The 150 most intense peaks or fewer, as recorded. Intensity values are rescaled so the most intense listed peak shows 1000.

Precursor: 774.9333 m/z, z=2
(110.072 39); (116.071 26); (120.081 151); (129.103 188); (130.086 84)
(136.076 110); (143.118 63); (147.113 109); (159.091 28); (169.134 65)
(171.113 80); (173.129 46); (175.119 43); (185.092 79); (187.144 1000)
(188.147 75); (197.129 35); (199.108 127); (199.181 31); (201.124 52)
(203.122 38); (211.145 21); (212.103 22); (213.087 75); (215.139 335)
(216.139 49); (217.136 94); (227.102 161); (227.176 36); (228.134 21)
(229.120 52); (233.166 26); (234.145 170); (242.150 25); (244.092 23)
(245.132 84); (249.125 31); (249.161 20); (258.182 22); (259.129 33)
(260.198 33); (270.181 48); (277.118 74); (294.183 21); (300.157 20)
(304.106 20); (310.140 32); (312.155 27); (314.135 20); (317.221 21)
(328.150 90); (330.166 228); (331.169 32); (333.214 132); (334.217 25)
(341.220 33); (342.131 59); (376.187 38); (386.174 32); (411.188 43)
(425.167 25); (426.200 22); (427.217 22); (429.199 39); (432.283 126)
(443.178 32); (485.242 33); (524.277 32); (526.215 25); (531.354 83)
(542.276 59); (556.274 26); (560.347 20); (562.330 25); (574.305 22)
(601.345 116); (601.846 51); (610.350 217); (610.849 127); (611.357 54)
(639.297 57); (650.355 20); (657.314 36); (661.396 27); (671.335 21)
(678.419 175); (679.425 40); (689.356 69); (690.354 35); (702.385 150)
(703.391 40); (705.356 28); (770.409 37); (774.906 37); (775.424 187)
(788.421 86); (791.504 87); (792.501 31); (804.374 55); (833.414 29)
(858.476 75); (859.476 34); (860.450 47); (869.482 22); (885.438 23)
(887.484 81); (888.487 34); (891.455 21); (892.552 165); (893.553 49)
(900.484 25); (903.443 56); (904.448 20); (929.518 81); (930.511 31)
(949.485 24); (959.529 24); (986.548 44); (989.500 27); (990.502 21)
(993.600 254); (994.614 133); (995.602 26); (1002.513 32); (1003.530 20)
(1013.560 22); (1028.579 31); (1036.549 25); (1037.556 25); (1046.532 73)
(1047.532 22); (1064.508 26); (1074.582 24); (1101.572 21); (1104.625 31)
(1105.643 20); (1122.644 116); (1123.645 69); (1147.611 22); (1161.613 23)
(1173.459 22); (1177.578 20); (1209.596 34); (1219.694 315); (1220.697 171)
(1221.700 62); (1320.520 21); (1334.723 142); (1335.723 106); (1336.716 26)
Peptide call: TLDPETTLFVVVSK (confidence 99%)
Modified residues: none
Molecular formula: C71H117N15O23
Precursor mass error: +4.8 ppm
Bond coverage: 12 of 13
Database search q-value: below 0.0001
Measured neutral mass: 1547.852 Da
Order not shown by the fragments: T1-L2
Explained peaks: 120.08 -> imm. F, 129.10 -> y1-H2O, 130.09 -> y1-NH3, 147.11 -> y1, 185.09 -> int. DP-CO, 187.14 -> a2, 188.15 -> a2 13C, 197.13 -> b2-H2O, 199.11 -> int. PE-CO, 201.12 -> int. LD-CO, 213.09 -> int. DP, 215.14 -> b2, 227.10 -> int. PE, 229.12 -> int. LD, 234.15 -> y2, 310.14 -> int. PET-H2O, 312.16 -> b3-H2O, 328.15 -> int. PET, 330.17 -> b3, 331.17 -> b3 13C, 333.21 -> y3, 334.22 -> y3 13C, 342.13 -> int. DPE, 427.22 -> b4, 429.20 -> int. PETT, 432.28 -> y4, 443.18 -> int. DPET, 531.35 -> y5, 601.35 -> y11-H2O++, 601.85 -> y11-H2O++ 13C, 610.35 -> y11++, 610.85 -> y11++ 13C, 639.30 -> b6-H2O, 657.31 -> b6, 661.40 -> y6-NH3, 678.42 -> y6, 679.43 -> y6 13C, 689.36 -> int. PETTLF, 690.35 -> int. PETTLF 13C, 791.50 -> y7, 792.50 -> y7 13C, 892.55 -> y8, 893.55 -> y8 13C, 993.60 -> y9, 1104.63 -> y10-H2O, 1122.64 -> y10, 1123.65 -> y10 13C, 1219.69 -> y11, 1220.70 -> y11 13C, 1221.70 -> y11 13C2, 1334.72 -> y12, 1335.72 -> y12 13C, 1336.72 -> y12 13C2

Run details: The origin of the sample is Maribacter sp. MAR_2009_72. The enzyme used for digestion was trypsin. Precursors were fragmented using HCD; instrument: Q Exactive HF.